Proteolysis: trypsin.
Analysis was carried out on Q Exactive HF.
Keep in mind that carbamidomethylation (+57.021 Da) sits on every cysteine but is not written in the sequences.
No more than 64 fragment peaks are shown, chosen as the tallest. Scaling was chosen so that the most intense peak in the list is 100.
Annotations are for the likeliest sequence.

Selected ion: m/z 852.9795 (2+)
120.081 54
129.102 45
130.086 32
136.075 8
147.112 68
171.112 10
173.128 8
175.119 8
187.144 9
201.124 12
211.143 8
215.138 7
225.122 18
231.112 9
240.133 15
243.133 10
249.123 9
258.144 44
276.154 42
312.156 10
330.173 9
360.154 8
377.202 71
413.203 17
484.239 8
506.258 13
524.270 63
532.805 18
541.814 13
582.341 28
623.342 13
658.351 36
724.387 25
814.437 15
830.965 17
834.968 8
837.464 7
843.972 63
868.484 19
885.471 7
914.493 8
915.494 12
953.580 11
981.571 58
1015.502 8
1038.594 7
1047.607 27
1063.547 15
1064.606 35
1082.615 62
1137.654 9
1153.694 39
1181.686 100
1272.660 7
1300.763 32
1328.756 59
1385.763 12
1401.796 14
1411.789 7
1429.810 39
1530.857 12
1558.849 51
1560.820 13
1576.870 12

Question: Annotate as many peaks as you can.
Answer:
147.112: y1 +K
276.154: y2 +E
377.202: y3 +T
524.270: y4 +F
623.342: y5 +V
724.387: y6 +T
837.464: y7 +I
1047.607: y9 +PL
243.133: b2 +(ac)-SL
658.351: b6
868.484: b8 +PL
981.571: b9 +I
1082.615: b10 +T
541.814: b10++
1181.686: b11 +V
1328.756: b12 +F
1429.810: b13 +T
1558.849: b14 +E
129.102: y1-H2O
130.086: y1-NH3
258.144: y2-H2O
506.258: y4-H2O
225.122: b2-H2O
312.156: b3-H2O
413.203: b4-H2O
484.239: b5-H2O
1064.606: b10-H2O
532.805: b10-H2O++
582.341: b11-H2O++
1411.789: b13-H2O
215.138: a2
953.580: a9
1153.694: a11
1300.763: a12
1530.857: a14
843.972: parent-H2O++
173.128: internal-LS-CO
201.124: internal-LS
211.143: internal-PL
231.112: internal-FT-H2O
249.123: internal-FT
120.081: imm F

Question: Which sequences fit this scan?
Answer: (ac)-SLSTARPLITVFTEK
Probability correct: 99%